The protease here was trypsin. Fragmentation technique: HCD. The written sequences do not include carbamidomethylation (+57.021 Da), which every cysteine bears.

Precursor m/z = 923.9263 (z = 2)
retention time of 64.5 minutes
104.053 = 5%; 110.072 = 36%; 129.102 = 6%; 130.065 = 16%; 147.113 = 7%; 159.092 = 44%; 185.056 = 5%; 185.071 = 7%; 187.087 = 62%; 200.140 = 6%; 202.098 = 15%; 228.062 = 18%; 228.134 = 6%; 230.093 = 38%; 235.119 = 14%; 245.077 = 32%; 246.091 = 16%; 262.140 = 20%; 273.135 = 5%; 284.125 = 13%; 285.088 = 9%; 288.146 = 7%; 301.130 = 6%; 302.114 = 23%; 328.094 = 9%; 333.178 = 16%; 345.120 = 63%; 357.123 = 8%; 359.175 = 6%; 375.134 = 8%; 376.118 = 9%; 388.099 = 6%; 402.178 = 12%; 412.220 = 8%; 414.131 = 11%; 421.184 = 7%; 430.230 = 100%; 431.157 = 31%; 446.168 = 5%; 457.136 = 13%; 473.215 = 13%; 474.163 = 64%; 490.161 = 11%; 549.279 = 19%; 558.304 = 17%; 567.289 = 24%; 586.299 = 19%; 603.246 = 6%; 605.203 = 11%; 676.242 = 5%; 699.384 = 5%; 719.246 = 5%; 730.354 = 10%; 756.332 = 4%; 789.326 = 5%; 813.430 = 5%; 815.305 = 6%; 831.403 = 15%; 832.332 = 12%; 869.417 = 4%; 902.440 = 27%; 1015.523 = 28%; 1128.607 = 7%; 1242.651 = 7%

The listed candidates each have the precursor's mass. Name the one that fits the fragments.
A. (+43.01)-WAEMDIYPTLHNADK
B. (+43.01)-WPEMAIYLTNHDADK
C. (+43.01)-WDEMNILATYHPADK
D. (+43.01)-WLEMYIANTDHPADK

Candidate C: (+43.01)-WDEMNILATYHPADK.

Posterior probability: 99%
Identified fragments: imm. M 104.053, imm. H 110.072, y1-18 129.102, y1 147.113, imm. W 159.092, int. NI-28 200.140, a1 202.098, int. NI 228.134, b1 230.093, int. HP 235.119, int. DE 245.077, int. MN 246.091, y2 262.140, int. YH-28 273.135, int. PAD 284.125, int. YH 301.130, y3 333.178, b2 345.120, int. EMN-18 357.123, int. MNI 359.175, int. EMN 375.134, int. DEM 376.118, int. TYH 402.178, y4-18 412.220, int. HPAD 421.184, y4 430.230, a3 446.168, int. ATYH 473.215, b3 474.163, int. DEMN 490.161, y5-18 549.279, y5 567.289, b4 605.203, b5 719.246, y6 730.354, b6-17 815.305, y7 831.403, b6 832.332, y8 902.440, y9 1015.523, y10 1128.607, y11 1242.651